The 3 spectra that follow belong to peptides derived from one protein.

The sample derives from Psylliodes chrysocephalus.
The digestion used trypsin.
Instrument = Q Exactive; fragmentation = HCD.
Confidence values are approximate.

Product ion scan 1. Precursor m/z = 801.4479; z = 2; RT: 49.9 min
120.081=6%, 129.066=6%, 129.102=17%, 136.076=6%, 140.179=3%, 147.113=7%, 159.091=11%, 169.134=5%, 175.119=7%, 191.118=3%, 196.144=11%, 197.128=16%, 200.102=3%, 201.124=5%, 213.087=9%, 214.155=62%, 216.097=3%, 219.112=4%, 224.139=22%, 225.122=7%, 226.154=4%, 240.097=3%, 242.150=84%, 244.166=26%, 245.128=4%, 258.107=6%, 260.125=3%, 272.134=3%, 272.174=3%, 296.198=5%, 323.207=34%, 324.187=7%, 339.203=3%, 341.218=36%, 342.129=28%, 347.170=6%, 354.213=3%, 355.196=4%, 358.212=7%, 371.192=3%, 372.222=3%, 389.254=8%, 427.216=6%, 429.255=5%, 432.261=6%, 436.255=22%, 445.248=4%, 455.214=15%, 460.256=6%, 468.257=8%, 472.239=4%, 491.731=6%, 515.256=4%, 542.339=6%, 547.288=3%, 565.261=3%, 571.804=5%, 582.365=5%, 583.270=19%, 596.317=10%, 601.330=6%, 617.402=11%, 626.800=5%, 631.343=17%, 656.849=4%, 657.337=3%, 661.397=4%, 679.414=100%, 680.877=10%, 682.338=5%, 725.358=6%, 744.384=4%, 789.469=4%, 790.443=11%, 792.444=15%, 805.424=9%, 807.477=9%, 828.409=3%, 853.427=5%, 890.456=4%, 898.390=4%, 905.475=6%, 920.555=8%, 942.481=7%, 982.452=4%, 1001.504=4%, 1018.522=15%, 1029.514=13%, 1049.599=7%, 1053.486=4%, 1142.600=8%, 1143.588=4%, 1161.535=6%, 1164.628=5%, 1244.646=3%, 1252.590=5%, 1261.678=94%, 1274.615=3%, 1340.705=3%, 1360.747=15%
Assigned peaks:
- 129.102: y1-H2O
- 147.113: y1
- 169.134: int. VP-CO
- 197.128: int. VP
- 213.087: int. PD
- 214.155: a2
- 224.139: b2-H2O
- 225.122: b2-NH3
- 226.154: y2-H2O
- 242.150: b2
- 244.166: y2
- 323.207: b3-H2O
- 339.203: int. IQP
- 341.218: b3
- 342.129: int. PDE
- 354.213: y3-H2O
- 355.196: y3-NH3
- 371.192: int. EIQ
- 372.222: y3
- 436.255: int. IQPP
- 455.214: int. PDEI
- 582.365: y5
- 583.270: int. PDEIQ
- 631.343: y11 2+
- 679.414: y6
- 680.877: y12 2+
- 682.338: b6
- 790.443: y7-NH3
- 792.444: parent-H2O 2+
- 807.477: y7
- 905.475: b8-H2O
- 920.555: y8
- 1049.599: y9
- 1164.628: y10
- 1244.646: y11-NH3
- 1261.678: y11
- 1360.747: y12
Call: QIVPDEIQPPLQPK
ID confidence: 99%

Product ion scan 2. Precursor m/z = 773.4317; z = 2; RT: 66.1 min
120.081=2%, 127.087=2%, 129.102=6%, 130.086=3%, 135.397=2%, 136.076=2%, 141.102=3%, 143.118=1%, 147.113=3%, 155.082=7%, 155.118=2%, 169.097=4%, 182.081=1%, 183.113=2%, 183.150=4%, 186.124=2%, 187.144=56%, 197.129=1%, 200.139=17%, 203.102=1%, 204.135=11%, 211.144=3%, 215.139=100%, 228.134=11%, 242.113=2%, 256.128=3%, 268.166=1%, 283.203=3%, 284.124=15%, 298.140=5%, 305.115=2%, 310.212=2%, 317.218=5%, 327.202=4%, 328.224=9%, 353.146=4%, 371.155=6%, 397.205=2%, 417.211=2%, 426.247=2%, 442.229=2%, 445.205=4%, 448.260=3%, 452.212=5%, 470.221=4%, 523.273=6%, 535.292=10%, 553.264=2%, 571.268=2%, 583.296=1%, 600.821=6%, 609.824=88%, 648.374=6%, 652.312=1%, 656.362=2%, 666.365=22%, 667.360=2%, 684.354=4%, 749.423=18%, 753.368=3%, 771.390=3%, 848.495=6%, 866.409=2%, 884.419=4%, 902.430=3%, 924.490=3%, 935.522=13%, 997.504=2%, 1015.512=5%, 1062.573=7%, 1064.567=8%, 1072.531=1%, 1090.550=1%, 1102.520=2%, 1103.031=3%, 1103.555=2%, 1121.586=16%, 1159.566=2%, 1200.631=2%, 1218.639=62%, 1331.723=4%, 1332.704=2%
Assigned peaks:
- 127.087: int. PG-CO
- 129.102: y1-H2O
- 130.086: y1-NH3
- 147.113: y1
- 155.082: int. PG
- 183.150: int. LP-CO
- 186.124: y2-H2O
- 187.144: a2
- 197.129: b2-H2O
- 204.135: y2
- 211.144: int. LP
- 215.139: b2
- 268.166: int. LPG
- 284.124: int. PGE
- 310.212: b3-H2O
- 317.218: y3
- 328.224: b3
- 371.155: int. PGES
- 397.205: int. LPGE
- 448.260: y4
- 470.221: int. PGESV
- 535.292: y5
- 571.268: int. PGESVT
- 600.821: y12-H2O 2+
- 609.824: y12 2+
- 648.374: y6
- 666.365: y13 2+
- 749.423: y7
- 848.495: y8
- 935.522: y9
- 1064.567: y10
- 1121.586: y11
- 1200.631: y12-H2O
- 1218.639: y12
- 1331.723: y13
Call: TLLPGESVTLSMLGK
ID confidence: 99%

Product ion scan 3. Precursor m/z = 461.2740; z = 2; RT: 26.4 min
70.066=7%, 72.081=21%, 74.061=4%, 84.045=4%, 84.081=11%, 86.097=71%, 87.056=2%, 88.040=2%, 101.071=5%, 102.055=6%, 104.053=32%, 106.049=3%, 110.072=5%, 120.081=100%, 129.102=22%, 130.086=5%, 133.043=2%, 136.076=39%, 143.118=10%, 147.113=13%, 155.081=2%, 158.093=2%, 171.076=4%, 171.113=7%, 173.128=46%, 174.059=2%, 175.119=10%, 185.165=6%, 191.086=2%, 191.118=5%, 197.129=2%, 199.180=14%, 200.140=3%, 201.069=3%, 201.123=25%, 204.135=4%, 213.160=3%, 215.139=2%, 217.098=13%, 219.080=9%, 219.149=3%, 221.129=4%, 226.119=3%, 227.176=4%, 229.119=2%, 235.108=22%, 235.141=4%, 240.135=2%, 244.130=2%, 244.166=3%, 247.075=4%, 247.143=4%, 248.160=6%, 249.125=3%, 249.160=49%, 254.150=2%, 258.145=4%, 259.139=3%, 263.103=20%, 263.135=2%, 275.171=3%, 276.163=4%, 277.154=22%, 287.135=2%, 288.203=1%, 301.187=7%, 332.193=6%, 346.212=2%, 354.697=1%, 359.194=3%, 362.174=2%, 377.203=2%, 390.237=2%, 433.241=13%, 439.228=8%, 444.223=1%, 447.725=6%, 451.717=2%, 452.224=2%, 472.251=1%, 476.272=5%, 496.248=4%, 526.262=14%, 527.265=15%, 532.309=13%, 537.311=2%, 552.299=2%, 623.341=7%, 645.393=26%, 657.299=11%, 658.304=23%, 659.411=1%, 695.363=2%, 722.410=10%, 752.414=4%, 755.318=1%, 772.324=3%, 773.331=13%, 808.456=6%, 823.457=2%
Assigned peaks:
- 72.081: immonium V
- 74.061: immonium T
- 84.045: immonium Q-NH3
- 84.081: immonium K-NH3
- 86.097: immonium L/I
- 101.071: immonium Q
- 129.102: y1-H2O
- 130.086: y1-NH3
- 136.076: immonium Y
- 147.113: y1
- 249.160: a2
- 258.145: y2-NH3
- 275.171: y2
- 277.154: b2
- 287.135: int. TGQ
- 332.193: y3
- 390.237: b3
- 433.241: y4
- 532.309: y5
- 645.393: y6
- 808.456: y7
Call: LYLVTGQK
ID confidence: 99%

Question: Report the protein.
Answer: Uncharacterized protein (PSYICH_LOCUS2528, A0A9P0G8X2).

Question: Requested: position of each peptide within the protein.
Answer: TLLPGESVTLSMLGK (64-78), LYLVTGQK (79-86), QIVPDEIQPPLQPK (372-385).

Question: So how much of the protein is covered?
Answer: Coverage: 37 of 518 residues, 7%.